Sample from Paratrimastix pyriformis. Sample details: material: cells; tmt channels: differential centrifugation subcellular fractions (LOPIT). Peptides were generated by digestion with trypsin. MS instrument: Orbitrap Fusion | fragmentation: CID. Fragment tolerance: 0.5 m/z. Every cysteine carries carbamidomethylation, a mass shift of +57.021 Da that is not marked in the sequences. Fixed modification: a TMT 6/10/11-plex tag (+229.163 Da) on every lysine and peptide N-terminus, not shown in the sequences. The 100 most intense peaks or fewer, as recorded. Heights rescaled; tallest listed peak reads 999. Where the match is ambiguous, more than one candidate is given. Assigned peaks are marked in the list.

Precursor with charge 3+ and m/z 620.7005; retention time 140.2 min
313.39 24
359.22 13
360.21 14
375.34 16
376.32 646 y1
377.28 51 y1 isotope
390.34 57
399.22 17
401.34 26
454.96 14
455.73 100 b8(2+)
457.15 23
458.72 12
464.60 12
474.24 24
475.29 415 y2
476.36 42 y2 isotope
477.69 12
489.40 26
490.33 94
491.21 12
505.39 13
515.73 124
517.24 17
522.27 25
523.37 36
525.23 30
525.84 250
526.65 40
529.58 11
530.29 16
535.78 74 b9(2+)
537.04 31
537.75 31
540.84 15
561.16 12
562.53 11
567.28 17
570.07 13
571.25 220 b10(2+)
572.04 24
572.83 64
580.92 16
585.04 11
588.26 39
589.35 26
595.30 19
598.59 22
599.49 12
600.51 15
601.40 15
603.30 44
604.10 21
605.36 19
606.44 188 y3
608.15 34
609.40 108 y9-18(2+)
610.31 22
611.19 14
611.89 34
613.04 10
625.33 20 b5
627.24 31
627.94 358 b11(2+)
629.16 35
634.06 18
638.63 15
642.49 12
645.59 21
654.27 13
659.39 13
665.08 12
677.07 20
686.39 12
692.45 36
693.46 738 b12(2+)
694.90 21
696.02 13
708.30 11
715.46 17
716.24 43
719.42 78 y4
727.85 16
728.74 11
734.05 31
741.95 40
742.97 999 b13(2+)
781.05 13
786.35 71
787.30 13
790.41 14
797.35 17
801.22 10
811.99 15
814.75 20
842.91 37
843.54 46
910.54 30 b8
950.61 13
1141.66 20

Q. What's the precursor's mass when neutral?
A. 1859.080 Da. Working: subtract the proton mass 1.00728 from the m/z, then multiply by 3.

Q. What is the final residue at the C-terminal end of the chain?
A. Lysine (K).

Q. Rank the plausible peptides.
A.
* AGPAVTALCALMVK | 99%

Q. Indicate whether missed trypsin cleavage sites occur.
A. There are none.

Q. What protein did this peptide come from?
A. Cullin-associated NEDD8-dissociated protein 1 (PAPYR_1660, A0ABQ8UUC3), residues 422 to 435.

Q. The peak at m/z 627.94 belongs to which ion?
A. m/z 627.94 is identified as b11(2+), representing the first 11 residues (AGPAVTALCAL), charge 2+.

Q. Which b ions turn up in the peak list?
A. b5, b8, b9, b10, b11, b12 and b13.